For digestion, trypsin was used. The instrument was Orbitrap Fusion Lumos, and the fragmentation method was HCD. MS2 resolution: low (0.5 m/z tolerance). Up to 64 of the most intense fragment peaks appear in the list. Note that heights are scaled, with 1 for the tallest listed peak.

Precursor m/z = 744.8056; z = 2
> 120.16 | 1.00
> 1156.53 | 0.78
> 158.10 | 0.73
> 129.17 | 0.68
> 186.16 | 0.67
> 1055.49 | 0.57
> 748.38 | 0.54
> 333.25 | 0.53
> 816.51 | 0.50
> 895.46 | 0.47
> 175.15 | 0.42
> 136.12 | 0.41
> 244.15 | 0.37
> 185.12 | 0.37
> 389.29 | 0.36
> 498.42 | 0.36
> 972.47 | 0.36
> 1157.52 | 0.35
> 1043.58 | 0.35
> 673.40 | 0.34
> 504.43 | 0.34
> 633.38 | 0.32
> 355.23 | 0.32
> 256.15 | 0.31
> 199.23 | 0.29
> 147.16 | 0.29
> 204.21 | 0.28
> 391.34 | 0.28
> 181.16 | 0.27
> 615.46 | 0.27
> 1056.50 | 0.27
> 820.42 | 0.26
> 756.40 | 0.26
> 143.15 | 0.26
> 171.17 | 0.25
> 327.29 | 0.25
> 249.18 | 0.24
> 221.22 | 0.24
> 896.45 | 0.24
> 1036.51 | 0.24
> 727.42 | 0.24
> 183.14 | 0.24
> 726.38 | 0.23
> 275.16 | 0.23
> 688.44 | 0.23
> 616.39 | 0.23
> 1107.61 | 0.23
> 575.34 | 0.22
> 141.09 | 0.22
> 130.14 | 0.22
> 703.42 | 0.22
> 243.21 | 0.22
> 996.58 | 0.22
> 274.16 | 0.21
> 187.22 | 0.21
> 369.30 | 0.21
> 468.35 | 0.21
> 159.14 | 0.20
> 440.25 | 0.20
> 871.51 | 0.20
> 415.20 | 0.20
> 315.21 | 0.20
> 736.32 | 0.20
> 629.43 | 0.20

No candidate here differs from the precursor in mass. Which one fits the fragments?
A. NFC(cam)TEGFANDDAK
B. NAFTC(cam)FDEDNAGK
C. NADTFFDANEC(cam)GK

B.

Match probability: 99%
Ions assigned: 147.16 is y1; 204.21 is y2; 275.16 is y3; 389.29 is y4; 504.43 is y5; 633.38 is y6; 748.38 is y7; 895.46 is y8; 1055.49 is y9; 1156.53 is y10; 186.16 is b2; 333.25 is b3; 129.17 is y1-18; 315.21 is b3-18; 158.10 is a2; 120.16 is F immonium; 896.45 is y8 13C; 1056.50 is y9 13C; 1157.52 is y10 13C